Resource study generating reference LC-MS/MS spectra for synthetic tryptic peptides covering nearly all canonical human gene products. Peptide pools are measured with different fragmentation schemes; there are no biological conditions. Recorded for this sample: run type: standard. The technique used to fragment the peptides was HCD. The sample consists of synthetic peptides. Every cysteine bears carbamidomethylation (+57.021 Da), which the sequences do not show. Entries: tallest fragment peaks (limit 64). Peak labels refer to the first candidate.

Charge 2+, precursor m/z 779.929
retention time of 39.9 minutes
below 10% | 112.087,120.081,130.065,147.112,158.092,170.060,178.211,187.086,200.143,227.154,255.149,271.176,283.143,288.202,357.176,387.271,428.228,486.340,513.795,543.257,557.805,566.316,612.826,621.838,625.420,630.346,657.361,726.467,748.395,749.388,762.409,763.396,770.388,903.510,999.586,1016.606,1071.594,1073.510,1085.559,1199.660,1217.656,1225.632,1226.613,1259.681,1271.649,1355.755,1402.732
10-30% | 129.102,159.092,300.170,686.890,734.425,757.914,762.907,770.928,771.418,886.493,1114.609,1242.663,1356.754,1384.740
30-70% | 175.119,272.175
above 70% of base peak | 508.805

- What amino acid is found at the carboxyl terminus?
  R, arginine.

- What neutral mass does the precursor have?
  1557.843 Da, found by subtracting 1.00728 from the m/z and multiplying the difference by 2.

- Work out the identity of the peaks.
  - 175.119: y1
- 288.202: y2
- 387.271: y3
- 486.340: y4
- 903.510: y7
- 1016.606: y8
- 508.805: y8²⁺
- 566.316: y9²⁺
- 1259.681: y10
- 630.346: y10²⁺
- 686.890: y11²⁺
- 300.170: b2
- 428.228: b3
- 543.257: b4
- 1073.510: b8
- 1271.649: b10
- 1384.740: b11
- 158.092: y1-NH3
- 271.176: y2-NH3
- 625.420: y5-NH3
- 726.467: y6-NH3
- 886.493: y7-NH3
- 999.586: y8-NH3
- 1114.609: y9-NH3
- 557.805: y9-NH3²⁺
- 1242.663: y10-NH3
- 621.838: y10-NH3²⁺
- 1355.755: y11-NH3
- 272.175: a2
- 770.928: prec-H2O²⁺
- 771.418: prec-NH3²⁺
- 357.176: int IQD
- 112.087: R-NH3 immonium
- 159.092: W immonium

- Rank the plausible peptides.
  WIQDLCTRVVLR - firm, 99%